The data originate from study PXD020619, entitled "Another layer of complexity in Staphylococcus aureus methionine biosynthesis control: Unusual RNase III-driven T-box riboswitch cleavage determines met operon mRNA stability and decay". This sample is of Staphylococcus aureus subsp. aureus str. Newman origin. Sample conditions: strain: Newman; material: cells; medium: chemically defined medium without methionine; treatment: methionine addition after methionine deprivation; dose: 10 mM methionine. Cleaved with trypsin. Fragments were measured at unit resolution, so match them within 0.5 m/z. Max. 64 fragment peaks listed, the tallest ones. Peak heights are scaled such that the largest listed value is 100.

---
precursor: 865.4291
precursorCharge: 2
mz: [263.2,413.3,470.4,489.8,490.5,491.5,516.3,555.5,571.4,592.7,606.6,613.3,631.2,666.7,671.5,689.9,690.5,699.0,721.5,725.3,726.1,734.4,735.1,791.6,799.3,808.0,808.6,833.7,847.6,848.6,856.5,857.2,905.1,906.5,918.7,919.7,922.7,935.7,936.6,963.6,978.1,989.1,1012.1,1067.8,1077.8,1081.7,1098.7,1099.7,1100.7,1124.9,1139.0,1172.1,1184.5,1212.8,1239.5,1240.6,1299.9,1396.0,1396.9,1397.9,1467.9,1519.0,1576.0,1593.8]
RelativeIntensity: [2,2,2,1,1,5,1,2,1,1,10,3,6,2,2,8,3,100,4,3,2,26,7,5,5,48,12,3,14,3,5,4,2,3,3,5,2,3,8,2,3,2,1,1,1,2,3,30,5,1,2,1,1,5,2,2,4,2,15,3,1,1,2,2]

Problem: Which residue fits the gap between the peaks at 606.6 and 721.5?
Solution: Peak-to-peak difference 114.9; matches aspartate (D), residue mass 115.0.

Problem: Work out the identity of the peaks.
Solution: 413.3 b4-18 | 491.5 y4 | 606.6 y5 | 613.3 b6-18 | 689.9 y12-18^2 | 699.0 y12^2 | 721.5 y6 | 734.4 y13^2 | 791.6 y7-17 | 808.0 y14^2 | 808.6 y7 | 918.7 y8-18 | 919.7 y8-17 | 922.7 b8 | 936.6 y8 | 1081.7 y9-18 | 1099.7 y9 | 1100.7 y9+i | 1212.8 y10 | 1299.9 y11 | 1396.9 y12 | 1397.9 y12+i | 1576.0 b14

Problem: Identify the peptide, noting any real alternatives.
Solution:
1) DFAPSIYQSDDR(+10)LGK(+8)	0.99

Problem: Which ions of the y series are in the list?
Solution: y4, y5, y6, y7, y8, y9, y10, y11, y12, y13 and y14.

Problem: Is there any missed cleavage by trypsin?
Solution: Zero missed sites.

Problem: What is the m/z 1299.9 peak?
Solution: Peak m/z 1299.9 -> y11: the last 11 residues (SIYQSDDRLGK), charge 1+.

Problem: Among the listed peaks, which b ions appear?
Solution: b8 and b14.